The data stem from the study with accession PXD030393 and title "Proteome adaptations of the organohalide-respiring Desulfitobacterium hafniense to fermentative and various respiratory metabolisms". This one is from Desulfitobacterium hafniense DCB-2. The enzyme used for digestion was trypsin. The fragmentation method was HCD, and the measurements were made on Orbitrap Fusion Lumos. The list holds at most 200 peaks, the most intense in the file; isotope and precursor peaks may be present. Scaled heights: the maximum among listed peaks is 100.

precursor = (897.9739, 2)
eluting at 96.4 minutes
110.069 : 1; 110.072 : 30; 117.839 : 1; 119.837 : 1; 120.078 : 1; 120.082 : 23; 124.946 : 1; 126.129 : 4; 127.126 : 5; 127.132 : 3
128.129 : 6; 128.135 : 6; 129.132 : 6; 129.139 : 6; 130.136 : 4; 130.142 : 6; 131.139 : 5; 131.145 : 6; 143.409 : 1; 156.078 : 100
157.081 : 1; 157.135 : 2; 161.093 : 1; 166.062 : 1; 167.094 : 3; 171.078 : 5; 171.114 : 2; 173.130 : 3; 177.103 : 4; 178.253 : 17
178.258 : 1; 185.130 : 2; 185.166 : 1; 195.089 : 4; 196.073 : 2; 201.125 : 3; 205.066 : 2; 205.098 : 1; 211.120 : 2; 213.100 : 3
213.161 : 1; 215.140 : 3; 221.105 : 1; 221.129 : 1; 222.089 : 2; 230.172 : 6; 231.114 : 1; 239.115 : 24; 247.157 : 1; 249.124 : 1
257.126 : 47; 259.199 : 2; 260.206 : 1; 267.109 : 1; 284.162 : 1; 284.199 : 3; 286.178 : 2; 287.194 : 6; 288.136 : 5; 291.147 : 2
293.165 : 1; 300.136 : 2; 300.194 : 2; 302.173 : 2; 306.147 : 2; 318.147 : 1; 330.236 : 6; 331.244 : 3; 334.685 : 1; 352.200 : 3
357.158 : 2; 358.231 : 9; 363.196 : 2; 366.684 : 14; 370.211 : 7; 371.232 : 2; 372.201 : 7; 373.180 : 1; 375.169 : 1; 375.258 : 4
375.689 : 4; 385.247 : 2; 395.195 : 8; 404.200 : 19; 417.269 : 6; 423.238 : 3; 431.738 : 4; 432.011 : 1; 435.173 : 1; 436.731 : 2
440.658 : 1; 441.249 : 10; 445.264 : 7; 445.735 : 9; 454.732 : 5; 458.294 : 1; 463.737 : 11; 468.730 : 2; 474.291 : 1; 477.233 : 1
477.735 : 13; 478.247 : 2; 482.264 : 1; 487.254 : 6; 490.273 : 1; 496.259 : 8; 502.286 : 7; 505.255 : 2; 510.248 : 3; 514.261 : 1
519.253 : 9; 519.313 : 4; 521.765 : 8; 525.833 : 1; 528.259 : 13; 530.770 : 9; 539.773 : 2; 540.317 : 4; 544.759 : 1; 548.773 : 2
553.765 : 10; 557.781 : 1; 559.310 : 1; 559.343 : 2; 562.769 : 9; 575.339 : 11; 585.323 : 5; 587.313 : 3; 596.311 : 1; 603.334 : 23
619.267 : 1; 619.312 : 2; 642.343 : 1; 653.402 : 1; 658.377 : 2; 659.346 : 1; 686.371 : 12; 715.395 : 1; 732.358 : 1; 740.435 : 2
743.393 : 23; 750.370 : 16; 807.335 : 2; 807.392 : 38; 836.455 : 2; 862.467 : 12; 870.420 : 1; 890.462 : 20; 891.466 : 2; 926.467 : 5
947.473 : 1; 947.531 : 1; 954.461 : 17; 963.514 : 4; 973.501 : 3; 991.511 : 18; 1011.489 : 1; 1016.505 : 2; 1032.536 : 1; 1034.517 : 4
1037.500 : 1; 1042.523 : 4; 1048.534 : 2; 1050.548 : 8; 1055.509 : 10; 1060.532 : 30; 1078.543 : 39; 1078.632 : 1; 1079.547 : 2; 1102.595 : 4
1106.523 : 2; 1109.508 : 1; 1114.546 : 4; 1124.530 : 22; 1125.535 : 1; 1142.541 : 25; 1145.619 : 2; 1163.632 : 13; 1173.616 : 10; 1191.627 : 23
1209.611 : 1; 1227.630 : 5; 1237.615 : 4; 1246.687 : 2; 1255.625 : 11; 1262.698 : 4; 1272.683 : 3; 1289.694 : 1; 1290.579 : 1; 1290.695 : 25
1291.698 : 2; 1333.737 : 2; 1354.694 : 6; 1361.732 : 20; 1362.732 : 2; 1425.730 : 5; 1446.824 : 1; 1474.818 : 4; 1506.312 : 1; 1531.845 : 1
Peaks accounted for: 156.078 y1, 257.126 y2, 370.211 y3, 441.249 y4, 540.317 y5, 653.402 y6, 740.435 y7, 287.194 b1, 358.231 b2, 445.264 b3, 502.286 b4, 603.334 b5, 750.370 b6, 807.392 b7, 954.461 b8, 1055.509 b9, 1142.541 b10, 1255.625 b11, 1354.694 b12, 1425.730 b13, 239.115 y2-H2O, 352.200 y3-H2O, 423.238 y4-H2O, 585.323 b5-H2O, 686.371 b6-CH4SO, 732.358 b6-H2O, 743.393 b7-CH4SO, 890.462 b8-CH4SO, 991.511 b9-CH4SO, 1037.500 b9-H2O, 1078.543 b10-CH4SO, 1124.530 b10-H2O, 1191.627 b11-CH4SO, 1237.615 b11-H2O, 1290.695 b12-CH4SO, 1361.732 b13-CH4SO, 1474.818 b14-CH4SO, 259.199 a1, 330.236 a2, 417.269 a3, 474.291 a4, 575.339 a5, 926.467 a8, 1114.546 a10, 1227.630 a11, 157.135 int AL-CO, 171.114 int VA, 173.130 int SI-CO, 177.103 int GF-CO, 185.130 int AL, 185.166 int IV-CO, 201.125 int SI, 205.066 int M(+15.99)G, 205.098 int GF, 213.161 int IV, 215.140 int LT, 221.129 int FT-CO, 231.114 int FT-H2O, 249.124 int FT, 284.162 int TSI-H2O, 284.199 int IVA, 286.178 int ALT, 288.136 int GFT-H2O, 300.194 int SIV, 302.173 int TSI, 306.147 int GFT, 371.232 int SIVA, 385.247 int VALT, 110.072 immonium H, 120.082 immonium F, 230.172 tag ion, 126.129 reporter ion, 127.126 reporter ion, 127.132 reporter ion, 128.129 reporter ion, 128.135 reporter ion, 129.132 reporter ion, 129.139 reporter ion, 130.136 reporter ion, 130.142 reporter ion, 131.139 reporter ion, 131.145 reporter ion, 157.081 y1 iso1, 891.466 b8-CH4SO iso1, 1079.547 b10-CH4SO iso1, 1125.535 b10-H2O iso1, 1291.698 b12-CH4SO iso1, 1362.732 b13-CH4SO iso1
Interpretation: (+229.16)-GASGTM(+15.99)GFTSIVALTH (prob. 99%)
Formula: C75[13C]4H128N19[15N]O25S
Mass error: +8.2 ppm
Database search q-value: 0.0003
Organism: Desulfitobacterium hafniense
Neutral mass: 1793.933 Da
Residues the ladder does not order: none